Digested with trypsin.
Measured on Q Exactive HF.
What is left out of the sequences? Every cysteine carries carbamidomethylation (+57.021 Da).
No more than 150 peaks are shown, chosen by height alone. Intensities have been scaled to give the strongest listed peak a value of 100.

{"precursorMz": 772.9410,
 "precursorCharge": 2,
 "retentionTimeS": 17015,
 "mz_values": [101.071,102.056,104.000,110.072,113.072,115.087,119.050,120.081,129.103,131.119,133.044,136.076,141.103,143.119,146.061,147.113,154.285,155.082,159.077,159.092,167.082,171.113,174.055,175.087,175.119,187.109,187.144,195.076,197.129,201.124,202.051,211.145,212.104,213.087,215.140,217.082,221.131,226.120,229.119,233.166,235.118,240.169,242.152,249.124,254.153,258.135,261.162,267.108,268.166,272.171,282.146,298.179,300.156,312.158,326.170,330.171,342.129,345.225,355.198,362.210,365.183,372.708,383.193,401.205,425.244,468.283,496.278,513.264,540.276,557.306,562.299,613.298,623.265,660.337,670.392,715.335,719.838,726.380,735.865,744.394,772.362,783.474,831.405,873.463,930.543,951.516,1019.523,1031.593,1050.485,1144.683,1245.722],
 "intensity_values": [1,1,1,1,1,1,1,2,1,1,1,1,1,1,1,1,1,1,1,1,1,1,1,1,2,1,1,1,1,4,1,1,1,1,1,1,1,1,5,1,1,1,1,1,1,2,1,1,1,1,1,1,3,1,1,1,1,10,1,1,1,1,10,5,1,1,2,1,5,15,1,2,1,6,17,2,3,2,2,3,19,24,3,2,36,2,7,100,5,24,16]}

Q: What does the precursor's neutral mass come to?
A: Multiplying (m/z − 1.00728) by 2 gives a neutral mass of 1543.867 Da.

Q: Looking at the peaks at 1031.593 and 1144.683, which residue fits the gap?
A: The difference is 113.090, which corresponds to leucine or isoleucine (L/I), residue mass 113.084.

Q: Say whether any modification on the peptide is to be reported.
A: Modifications to report: none.

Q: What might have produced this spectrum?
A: DLATITFILPDGLR
Confidence in the match: 99%

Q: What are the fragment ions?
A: immonium F (120.08) | int. GL-CO (143.12) | int. GL (171.11) | y(1) (175.12) | int. TI-CO (187.14) | int. TI-H2O (197.13) | a(2) (201.12) | int. LP (211.15) | int. PD (213.09) | int. TI (215.14) | int. TF-CO (221.13) | b(2) (229.12) | int. FI-CO (233.17) | int. TF (249.12) | int. FI (261.16) | b(3)-H2O (282.15) | b(3) (300.16) | int. LPD (326.17) | y(3) (345.23) | int. ITF (362.21) | b(4)-H2O (383.19) | b(4) (401.21) | b(5)-H2O (496.28) | y(5)-NH3 (540.28) | y(5) (557.31) | y(6) (670.39) | b(7)-H2O (744.39) | y(7) (783.47) | y(8) (930.54) | y(9) (1031.59) | y(10) (1144.68) | y(11) (1245.72)

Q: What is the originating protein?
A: Peptidase C78 domain-containing protein (BN1205_038270, B9Q0L1, Toxoplasma gondii), residues 92 to 105.

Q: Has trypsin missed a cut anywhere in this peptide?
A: No.

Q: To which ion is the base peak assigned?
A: What appears at m/z 1031.593 is y(9), namely the last 9 residues (TFILPDGLR), charge 1+.